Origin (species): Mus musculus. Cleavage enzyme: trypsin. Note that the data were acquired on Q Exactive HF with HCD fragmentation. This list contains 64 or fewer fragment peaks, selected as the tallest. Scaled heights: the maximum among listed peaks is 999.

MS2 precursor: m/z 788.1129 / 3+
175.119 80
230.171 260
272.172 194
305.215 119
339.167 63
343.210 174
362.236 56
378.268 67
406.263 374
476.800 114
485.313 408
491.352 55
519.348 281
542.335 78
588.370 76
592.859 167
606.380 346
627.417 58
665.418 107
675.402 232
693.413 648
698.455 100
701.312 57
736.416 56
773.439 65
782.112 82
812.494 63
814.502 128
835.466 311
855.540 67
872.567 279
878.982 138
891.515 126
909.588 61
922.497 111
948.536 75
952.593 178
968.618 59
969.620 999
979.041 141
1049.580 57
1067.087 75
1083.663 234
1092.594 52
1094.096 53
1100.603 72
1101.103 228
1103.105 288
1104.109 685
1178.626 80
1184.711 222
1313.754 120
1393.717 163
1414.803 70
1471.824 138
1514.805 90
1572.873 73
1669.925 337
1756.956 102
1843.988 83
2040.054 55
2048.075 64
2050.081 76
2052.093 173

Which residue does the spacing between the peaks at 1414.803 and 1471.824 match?
The gap is 57.021, which matches glycine (G), residue mass 57.021.

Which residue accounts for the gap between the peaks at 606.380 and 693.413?
The peaks are 87.033 apart, matching serine (S) with residue mass 87.032.

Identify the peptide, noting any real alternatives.
[TMTpro]-TLSSPTGTETNPPK[TMTpro]APR - 99%

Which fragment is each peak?
175.12 y1 +R, 272.17 y2 +P, 343.21 y3 +A, 872.57 y5 +PK[TMTpro], 969.62 y6 +P, 485.31 y6²⁺, 1083.66 y7 +N, 542.34 y7²⁺, 1184.71 y8 +T, 592.86 y8²⁺, 1313.75 y9 +E, 1414.80 y10 +T, 1471.82 y11 +G, 736.42 y11²⁺, 1572.87 y12 +T, 1669.93 y13 +P, 835.47 y13²⁺, 1756.96 y14 +S, 878.98 y14²⁺, 1843.99 y15 +S, 922.50 y15²⁺, 979.04 y16²⁺ +L, 406.26 b1 +[TMTpro]-T, 519.35 b2 +L, 606.38 b3 +S, 693.41 b4 +S, 891.52 b6 +PT, 948.54 b7 +G, 1049.58 b8 +T, 1178.63 b9 +E, 1393.72 b11 +TN, 855.54 y5-NH3, 952.59 y6-NH3, 476.80 y6-NH3²⁺, 588.37 b3-H2O, 675.40 b4-H2O, 378.27 a1, 491.35 a2, 665.42 a4, 782.11 p-H2O³⁺, 627.42 internal PPK[TMTpro], 698.46 internal PPK[TMTpro]A, 305.22 tag ion

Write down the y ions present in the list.
y1, y2, y3, y5, y6, y7, y8, y9, y10, y11, y12, y13, y14, y15 and y16.

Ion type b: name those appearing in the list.
b1, b2, b3, b4, b6, b7, b8, b9 and b11.

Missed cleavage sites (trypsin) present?
Cleavage did not occur after K14; the total is 1.

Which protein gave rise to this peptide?
Cordon-bleu protein-like 1 (Cobll1, Q3UMF0), residues 894 to 910.